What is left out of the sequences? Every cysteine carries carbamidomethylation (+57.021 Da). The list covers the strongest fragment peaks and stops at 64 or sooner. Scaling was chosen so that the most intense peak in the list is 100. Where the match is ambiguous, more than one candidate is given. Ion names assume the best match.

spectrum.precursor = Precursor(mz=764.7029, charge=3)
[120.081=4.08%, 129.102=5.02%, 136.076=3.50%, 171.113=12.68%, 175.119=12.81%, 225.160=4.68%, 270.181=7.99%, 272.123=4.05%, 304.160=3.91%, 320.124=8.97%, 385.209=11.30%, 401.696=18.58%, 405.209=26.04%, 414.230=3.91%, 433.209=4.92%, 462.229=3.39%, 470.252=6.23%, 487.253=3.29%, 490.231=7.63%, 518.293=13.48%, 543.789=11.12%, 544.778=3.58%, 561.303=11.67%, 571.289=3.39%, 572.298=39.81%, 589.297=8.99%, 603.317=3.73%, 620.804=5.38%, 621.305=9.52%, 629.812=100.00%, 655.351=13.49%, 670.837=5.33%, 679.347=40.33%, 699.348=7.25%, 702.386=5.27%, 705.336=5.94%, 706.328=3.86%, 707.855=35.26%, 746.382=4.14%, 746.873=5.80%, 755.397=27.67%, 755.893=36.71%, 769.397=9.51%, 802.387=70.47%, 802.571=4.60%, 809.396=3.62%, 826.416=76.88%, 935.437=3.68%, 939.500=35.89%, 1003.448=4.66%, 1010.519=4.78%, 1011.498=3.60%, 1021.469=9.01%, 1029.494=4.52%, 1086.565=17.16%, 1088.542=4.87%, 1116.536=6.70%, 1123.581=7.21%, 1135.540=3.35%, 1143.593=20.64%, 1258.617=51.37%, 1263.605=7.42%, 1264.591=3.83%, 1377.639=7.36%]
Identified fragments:
  802.387 y6
  401.696 y6++
  175.119 y1
  1021.469 b8
  1263.605 b10
  1377.639 b11
  1116.536 b9-H2O
  705.336 y5
  670.837 y11-H2O++
  1003.448 b8-H2O
  1029.494 y8
  706.328 b5
  935.437 y15-NH3++
  1011.498 y8-H2O
  136.076 imm. Y
Rank 1: YLEHYLDSIENLPCELQR
P(correct): 0.80

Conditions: Sampled organism(s): Homo sapiens. Sample conditions: material: cell lysate affinity pull-down. The proteins underwent trypsin digestion. Peptides were fragmented with HCD and the spectra were recorded on Q Exactive Plus.